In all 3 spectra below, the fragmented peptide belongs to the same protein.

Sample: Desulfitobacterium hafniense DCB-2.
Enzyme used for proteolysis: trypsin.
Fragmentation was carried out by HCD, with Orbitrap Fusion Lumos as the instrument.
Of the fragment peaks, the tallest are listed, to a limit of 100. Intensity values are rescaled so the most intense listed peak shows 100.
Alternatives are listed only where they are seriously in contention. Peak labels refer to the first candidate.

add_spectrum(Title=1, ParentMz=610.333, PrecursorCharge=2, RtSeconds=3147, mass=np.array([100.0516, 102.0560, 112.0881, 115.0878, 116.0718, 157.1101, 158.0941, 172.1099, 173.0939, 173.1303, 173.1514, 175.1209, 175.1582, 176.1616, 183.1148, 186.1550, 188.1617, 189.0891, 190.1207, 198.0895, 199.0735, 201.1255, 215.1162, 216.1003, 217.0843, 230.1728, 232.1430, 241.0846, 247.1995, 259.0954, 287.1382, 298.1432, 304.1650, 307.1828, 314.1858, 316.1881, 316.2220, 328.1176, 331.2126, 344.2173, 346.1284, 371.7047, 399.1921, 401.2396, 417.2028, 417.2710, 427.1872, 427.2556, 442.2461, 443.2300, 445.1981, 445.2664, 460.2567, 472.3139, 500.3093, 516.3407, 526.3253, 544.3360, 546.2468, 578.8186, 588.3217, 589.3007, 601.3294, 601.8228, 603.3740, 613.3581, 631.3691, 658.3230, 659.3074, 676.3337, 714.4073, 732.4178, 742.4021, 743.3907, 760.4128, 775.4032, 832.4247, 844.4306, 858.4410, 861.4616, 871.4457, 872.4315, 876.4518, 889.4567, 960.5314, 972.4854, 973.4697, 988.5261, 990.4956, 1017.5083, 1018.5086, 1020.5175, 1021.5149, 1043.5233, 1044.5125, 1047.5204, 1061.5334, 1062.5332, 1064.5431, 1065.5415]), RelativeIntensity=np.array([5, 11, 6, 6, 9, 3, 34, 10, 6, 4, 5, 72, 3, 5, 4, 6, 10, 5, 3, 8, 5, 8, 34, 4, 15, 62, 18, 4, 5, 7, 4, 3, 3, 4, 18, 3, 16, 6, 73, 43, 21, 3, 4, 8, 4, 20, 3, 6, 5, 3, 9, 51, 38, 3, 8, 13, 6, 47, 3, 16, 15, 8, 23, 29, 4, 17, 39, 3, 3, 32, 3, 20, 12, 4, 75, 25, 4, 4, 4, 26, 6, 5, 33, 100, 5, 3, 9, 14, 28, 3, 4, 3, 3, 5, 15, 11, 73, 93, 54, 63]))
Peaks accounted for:
mz,ion
175.1209,y1 +R
232.1430,y2 +G
331.2126,y3 +V
460.2567,y4 +E
589.3007,y5 +E
676.3337,y6 +S
775.4032,y7 +V
876.4518,y8 +T
344.2173,b1 +(+229.16)-N
445.2664,b2 +T
544.3360,b3 +V
631.3691,b4 +S
760.4128,b5 +E
889.4567,b6 +E
988.5261,b7 +V
157.1101,y1-H2O
158.0941,y1-NH3
215.1162,y2-NH3
314.1858,y3-NH3
442.2461,y4-H2O
443.2300,y4-NH3
658.3230,y6-H2O
659.3074,y6-NH3
858.4410,y8-H2O
427.2556,b2-H2O
526.3253,b3-H2O
613.3581,b4-H2O
742.4021,b5-H2O
743.3907,b5-NH3
871.4457,b6-H2O
872.4315,b6-NH3
316.2220,a1
417.2710,a2
516.3407,a3
603.3740,a4
732.4178,a5
861.4616,a6
960.5314,a7
601.3294,precursor-H2O 2+
601.8228,precursor-NH3 2+
173.1303,TV-CO internal
183.1148,TV-H2O internal
189.0891,SE-CO internal
199.0735,SE-H2O internal
201.1255,TV internal
217.0843,SE internal
241.0846,EE-H2O internal
259.0954,EE internal
328.1176,SEE-H2O internal
346.1284,SEE internal
417.2028,TVSE internal
445.1981,VSEE internal
102.0560,imm E
112.0881,imm R-NH3
230.1728,whole tag
Peptide matches:
  (+229.16)-NTVSEEVGR - very high, 99%

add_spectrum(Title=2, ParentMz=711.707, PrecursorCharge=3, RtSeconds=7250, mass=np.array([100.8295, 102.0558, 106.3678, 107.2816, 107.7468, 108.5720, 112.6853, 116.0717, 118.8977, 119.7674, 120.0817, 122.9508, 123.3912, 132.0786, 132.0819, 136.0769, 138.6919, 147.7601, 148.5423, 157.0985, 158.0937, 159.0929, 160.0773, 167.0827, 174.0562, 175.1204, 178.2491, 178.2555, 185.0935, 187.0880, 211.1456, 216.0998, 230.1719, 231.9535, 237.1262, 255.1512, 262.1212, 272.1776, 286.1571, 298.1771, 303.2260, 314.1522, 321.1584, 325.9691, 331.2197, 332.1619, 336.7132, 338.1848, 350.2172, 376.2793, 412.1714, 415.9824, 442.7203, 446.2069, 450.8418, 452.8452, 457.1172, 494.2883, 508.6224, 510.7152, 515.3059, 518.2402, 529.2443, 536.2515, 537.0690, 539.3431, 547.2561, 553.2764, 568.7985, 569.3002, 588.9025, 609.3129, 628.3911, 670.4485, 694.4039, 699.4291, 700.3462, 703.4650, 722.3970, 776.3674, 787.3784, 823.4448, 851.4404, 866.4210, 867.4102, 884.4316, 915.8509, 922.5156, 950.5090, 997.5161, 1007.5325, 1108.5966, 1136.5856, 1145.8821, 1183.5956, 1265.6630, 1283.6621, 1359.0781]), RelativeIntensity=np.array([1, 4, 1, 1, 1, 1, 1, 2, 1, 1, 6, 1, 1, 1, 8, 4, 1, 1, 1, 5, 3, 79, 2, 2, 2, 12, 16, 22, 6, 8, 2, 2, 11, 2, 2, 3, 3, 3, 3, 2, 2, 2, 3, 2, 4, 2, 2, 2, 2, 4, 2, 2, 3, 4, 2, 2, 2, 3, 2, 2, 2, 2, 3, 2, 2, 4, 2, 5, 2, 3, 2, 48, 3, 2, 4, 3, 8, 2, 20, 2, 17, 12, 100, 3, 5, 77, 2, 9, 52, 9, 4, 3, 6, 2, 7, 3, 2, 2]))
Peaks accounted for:
mz,ion
175.1204,y1 +R
338.1848,y2 +Y
553.2764,y4 +NT
700.3462,y5 +F
787.3784,y6 +S
884.4316,y7 +P
442.7203,y7 2+
997.5161,y8 +L
1183.5956,y9 +W
331.2197,b1 +(+229.16)-T
494.2883,b2 +Y
609.3129,b3 +D
722.3970,b4 +L
851.4404,b5 +E
950.5090,b6 +V
1136.5856,b7 +W
158.0937,y1-NH3
321.1584,y2-NH3
536.2515,y4-NH3
866.4210,y7-H2O
867.4102,y7-NH3
303.2260,a1
694.4039,a4
823.4448,a5
922.5156,a6
1108.5966,a7
157.0985,PS-CO internal
167.0827,PS-H2O internal
185.0935,PS internal
211.1456,LP internal
216.0998,NT internal
262.1212,FN internal
286.1571,VW internal
298.1771,LPS internal
314.1522,PSF-H2O internal
332.1619,PSF internal
446.2069,PSFN internal
547.2561,PSFNT internal
102.0558,imm E
120.0817,imm F
136.0769,imm Y
159.0929,imm W
230.1719,whole tag
Peptide matches:
  (+229.16)-TYDLEVWLPSFNTYR - very high, 99%

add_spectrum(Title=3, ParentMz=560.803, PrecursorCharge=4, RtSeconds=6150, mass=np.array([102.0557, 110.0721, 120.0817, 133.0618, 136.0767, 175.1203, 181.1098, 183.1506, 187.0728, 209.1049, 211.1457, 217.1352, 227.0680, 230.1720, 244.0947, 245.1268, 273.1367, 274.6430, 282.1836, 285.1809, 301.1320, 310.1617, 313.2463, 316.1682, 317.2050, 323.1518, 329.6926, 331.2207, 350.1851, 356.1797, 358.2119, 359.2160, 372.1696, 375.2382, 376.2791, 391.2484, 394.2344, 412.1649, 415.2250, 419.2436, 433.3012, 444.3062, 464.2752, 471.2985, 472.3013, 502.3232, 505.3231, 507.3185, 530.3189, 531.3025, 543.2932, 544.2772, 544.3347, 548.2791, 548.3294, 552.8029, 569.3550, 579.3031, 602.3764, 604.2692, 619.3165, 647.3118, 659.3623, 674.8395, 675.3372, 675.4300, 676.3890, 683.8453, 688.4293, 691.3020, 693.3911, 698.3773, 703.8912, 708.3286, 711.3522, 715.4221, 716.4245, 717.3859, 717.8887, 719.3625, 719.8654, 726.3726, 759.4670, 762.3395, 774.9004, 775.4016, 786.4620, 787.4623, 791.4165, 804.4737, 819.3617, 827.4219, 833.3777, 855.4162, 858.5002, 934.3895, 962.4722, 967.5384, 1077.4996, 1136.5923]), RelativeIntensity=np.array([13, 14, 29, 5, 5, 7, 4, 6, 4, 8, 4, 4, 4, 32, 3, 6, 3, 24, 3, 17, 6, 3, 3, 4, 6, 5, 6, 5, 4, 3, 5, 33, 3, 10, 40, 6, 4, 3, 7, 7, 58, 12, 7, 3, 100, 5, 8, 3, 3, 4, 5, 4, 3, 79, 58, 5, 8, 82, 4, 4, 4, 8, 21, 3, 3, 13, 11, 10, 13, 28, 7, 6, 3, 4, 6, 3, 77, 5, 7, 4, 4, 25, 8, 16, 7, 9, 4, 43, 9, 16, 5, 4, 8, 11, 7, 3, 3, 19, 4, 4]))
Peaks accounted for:
mz,ion
376.2791,y1 +K(+229.16)
505.3231,y2 +E
675.4300,y4 +IG
804.4737,y5 +E
967.5384,y6 +Y
552.8029,y7 2+ +H
693.3911,y10 2+ +PLA
317.2050,b1 +(+229.16)-S
464.2752,b2 +F
579.3031,b3 +D
726.3726,b4 +F
855.4162,b5 +E
1136.5923,b8 +PLA
544.3347,y3-H2O
786.4620,y5-H2O
698.3773,a4
827.4219,a5
282.1836,PLA internal
372.1696,AHY internal
419.2436,PLAH internal
711.3522,PLAHYE internal
102.0557,imm E
110.0721,imm H
120.0817,imm F
136.0767,imm Y
230.1720,whole tag
Peptide matches:
  (+229.16)-SFDFEPLAHYEIGEK(+229.16) - very high, 99%

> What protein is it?
Serine--tRNA ligase (serS, B8FXX3).

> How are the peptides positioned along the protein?
NTVSEEVGR (52-60), SFDFEPLAHYEIGEK (131-145), TYDLEVWLPSFNTYR (332-346).

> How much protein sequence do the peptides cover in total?
The peptides include 39 of the 421 residues of the protein (9%).